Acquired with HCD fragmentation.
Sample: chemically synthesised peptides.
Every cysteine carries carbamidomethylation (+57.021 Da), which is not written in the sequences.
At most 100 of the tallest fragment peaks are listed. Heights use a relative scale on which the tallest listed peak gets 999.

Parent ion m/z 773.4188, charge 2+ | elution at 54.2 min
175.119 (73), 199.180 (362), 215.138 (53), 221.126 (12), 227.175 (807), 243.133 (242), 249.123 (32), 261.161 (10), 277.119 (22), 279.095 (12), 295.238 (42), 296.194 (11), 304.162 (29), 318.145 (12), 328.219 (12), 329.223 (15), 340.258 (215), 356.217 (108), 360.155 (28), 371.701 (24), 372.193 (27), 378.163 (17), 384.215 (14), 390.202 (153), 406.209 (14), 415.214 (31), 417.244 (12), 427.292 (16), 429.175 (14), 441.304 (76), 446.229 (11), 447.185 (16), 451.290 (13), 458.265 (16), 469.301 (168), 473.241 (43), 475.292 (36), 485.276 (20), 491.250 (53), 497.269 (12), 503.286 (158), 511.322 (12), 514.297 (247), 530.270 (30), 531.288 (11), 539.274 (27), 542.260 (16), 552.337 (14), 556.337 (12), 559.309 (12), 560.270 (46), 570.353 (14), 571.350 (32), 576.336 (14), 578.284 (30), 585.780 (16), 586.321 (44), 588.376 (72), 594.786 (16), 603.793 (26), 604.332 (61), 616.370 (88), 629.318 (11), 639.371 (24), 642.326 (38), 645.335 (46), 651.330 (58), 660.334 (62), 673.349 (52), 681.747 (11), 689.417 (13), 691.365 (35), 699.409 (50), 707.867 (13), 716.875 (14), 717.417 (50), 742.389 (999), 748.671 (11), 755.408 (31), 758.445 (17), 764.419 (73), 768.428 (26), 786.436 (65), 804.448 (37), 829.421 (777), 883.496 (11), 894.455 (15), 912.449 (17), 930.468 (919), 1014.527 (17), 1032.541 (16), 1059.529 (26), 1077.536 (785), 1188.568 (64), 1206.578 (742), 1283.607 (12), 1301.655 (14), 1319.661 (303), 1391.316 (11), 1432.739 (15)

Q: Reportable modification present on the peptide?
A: No.

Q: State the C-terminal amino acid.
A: The residue is arginine (R).

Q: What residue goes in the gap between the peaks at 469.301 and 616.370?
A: Delta = 147.069; match: phenylalanine (F) (residue mass 147.068).

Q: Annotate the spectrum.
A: 175.119 y1 +R; 304.162 y2 +E; 417.244 y3 +L; 514.297 y4 +P; 645.335 y5 +M; 742.389 y6 +P; 371.701 y6^2; 829.421 y7 +S; 415.214 y7^2; 930.468 y8 +T; 1077.536 y9 +F; 539.274 y9^2; 1206.578 y10 +E; 603.793 y10^2; 1319.661 y11 +I; 660.334 y11^2; 1432.739 y12 +L; 716.875 y12^2; 227.175 b2 +LL; 340.258 b3 +I; 469.301 b4 +E; 616.370 b5 +F; 717.417 b6 +T; 804.448 b7 +S; 1032.541 b9 +PM; 497.269 y4-17; 406.209 y7-18^2; 1059.529 y9-18; 530.270 y9-18^2; 1188.568 y10-18; 594.786 y10-18^2; 1301.655 y11-18; 651.330 y11-18^2; 707.867 y12-18^2; 451.290 b4-18; 699.409 b6-18; 786.436 b7-18; 883.496 b8-18; 1014.527 b9-18; 199.180 a2; 441.304 a4; 588.376 a5; 689.417 a6; 764.419 prec-18^2; 215.138 int. IE-28; 221.126 int. FT-28; 243.133 int. IE; 249.123 int. FT; 277.119 int. EF; 356.217 int. LIE; 360.155 int. EFT-18; 372.193 int. IEF-18; 378.163 int. EFT; 390.202 int. IEF; 491.250 int. IEFT; 503.286 int. LIEF

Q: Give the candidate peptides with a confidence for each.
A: {"LLIEFTSPMPLER": "99%"}

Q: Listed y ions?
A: y1, y2, y3, y4, y5, y6, y7, y8, y9, y10, y11 and y12.

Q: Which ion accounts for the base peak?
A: Peak at m/z 742.389, assigned y6: the last 6 residues (PMPLER), charge 1+.

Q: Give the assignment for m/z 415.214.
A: The peak at m/z 415.214 belongs to y7^2, i.e. the last 7 residues (SPMPLER), charge 2+.

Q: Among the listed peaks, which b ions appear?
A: b2, b3, b4, b5, b6, b7 and b9.